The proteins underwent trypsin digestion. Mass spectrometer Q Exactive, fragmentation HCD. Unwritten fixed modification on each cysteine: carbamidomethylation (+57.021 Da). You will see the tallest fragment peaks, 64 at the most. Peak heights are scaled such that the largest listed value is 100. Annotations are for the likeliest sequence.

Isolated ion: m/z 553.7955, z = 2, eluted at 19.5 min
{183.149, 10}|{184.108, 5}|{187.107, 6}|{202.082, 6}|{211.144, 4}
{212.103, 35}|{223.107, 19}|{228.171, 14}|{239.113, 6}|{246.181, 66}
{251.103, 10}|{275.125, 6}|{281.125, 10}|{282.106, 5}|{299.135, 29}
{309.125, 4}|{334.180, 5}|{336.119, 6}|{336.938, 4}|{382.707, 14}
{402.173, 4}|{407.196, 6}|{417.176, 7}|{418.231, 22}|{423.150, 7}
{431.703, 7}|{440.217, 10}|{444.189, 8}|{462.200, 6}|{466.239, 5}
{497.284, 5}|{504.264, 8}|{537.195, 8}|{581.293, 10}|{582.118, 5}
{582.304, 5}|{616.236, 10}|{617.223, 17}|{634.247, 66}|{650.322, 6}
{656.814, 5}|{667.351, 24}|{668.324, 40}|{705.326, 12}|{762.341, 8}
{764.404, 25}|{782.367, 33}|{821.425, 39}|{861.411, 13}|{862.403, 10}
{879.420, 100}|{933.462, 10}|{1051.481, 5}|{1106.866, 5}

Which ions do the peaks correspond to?
y2 +VK	246.18
y4 +GD	418.23
y5 +Y	581.29
y6 +S	668.32
y7 +N	782.37
y8 +P	879.42
y8²⁺	440.22
y9²⁺ +K	504.26
b2 +VK	228.17
b8	861.41
y8-NH3²⁺	431.70
b2-NH3	211.14
int. PN-CO	184.11
int. NS	202.08
int. PN	212.10
int. SY-CO	223.11
int. SY	251.10
int. PNS-H2O	281.13
int. PNS	299.14
int. YGD	336.12
int. SYGD	423.15
int. PNSY	462.20
int. PNSYGD	634.25

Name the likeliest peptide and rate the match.
VKPNSYGDVK
Estimated confidence: 99%

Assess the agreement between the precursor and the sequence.
-0.3 ppm, based on a calculated m/z of 553.7957.